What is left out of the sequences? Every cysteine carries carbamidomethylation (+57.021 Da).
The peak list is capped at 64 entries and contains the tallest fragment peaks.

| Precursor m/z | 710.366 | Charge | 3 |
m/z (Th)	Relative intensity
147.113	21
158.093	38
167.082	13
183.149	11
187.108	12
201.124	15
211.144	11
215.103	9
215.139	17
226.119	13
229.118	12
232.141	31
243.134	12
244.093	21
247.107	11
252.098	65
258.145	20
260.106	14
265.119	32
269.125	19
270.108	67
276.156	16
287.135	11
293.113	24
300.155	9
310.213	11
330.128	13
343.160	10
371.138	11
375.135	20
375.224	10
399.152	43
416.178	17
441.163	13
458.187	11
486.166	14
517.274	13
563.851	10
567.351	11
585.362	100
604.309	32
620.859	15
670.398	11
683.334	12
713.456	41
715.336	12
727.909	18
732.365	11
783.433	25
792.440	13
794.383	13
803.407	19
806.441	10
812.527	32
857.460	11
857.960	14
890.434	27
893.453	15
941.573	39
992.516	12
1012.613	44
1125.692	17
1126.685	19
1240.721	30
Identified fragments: y1 +K (147.113), y2 +E (276.156), y3 +V (375.224), y5 +PL (585.362), y6 +K (713.456), y7 +V (812.527), y8 +E (941.573), y9 +A (1012.613), y10 +L (1125.692), y11 +D (1240.721), y11++ (620.859), y12++ +V (670.398), y13++ +D (727.909), y15++ +MQ (857.460), y2-H2O (258.145), y5-H2O (567.351), y14-NH3++ (783.433), DLA internal (300.155), PLV internal (310.213), DVD internal (330.128), QDV internal (343.160), MQD internal (375.135), QDVD internal (458.187), y15++ iso1 (857.960)
Possible sequences:
1) [Carbamyl]-SREMQDVDLAEVKPLVEK, confident
Modifications: carbamylation on the N-terminus
Formula: C90H153N25O32S
Calculated mass: 2128.0834 Da
Bond coverage: 13 of 17
Protein: Protein NDRG1 (NDRG1, Q92597)
Protein positions: 2-19
Protein's organism: Homo sapiens
Order not fixed by the main ion series: S1-E3, M4-Q5, P14-L15

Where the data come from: Organism(s): Homo sapiens. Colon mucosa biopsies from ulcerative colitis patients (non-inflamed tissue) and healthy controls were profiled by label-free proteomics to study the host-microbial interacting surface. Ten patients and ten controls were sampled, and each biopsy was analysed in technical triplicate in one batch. Sample details: material: colon mucosa biopsy (sigmoid); clinical group: healthy control; method: nanoLC C18, Q Exactive Plus, positive DDA, label-free. Digested with trypsin. Ions fragmented via HCD.